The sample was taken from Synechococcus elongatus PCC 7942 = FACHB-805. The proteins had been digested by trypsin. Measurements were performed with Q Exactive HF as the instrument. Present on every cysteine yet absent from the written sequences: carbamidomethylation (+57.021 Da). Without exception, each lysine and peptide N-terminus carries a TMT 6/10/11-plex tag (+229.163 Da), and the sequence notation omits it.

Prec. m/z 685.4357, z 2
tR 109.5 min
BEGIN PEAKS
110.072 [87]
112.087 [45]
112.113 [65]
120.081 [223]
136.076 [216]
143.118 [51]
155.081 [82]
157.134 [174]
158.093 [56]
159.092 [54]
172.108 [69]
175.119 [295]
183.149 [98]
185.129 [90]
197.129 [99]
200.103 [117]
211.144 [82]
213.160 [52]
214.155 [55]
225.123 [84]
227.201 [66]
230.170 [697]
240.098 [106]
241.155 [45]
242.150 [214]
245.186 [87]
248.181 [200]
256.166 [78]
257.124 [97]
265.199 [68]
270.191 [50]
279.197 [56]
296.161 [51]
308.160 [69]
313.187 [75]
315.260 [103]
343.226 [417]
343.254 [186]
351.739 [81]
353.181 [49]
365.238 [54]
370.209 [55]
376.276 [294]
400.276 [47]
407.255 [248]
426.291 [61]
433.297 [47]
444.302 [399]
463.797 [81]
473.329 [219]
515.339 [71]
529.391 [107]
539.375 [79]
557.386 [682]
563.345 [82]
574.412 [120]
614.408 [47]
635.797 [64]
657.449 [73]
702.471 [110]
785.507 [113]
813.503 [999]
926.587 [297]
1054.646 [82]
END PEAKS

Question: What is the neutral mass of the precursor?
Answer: Subtract 1.00728 from the m/z and multiply the result by 2: 1368.857 Da.

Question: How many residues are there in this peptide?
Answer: Residues: 10.

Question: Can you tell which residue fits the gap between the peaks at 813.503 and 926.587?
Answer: gap=113.084; residue=leucine or isoleucine (L/I); residue mass=113.084

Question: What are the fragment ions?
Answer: tag ion 230.170, y2 245.186, int. LQA 313.187, a1 315.260, b1 343.254, int. IQQ 370.209, b2-H2O 426.291, b2 444.302, a3 529.391, b3-H2O 539.375, b3 557.386, a5 785.507, b5 813.503, b6 926.587, b7 1054.646

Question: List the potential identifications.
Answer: ITIQQLQALL
Confidence: 99%
Alternative assignments: none found

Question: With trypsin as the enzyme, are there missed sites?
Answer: Missed cleavages: none.